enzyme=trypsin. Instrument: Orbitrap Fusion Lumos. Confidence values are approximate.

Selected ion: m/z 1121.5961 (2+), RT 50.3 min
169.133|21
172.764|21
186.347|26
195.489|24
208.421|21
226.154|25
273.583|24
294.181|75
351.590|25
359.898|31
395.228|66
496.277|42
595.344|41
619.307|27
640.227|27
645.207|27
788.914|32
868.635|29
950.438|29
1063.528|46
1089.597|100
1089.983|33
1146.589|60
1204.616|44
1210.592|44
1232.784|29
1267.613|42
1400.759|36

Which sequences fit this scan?
  M(ox)RIFQEEIFGPVLAVTTFK, 99%

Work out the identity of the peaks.
294.181,y2+
395.228,y3+
496.277,y4+
595.344,y5+
788.914,b13++
950.438,b7+
1063.528,b8+
1089.597,parent-CH4SO++
1146.589,b9-CH4SO+
1210.592,b9+
1267.613,b10+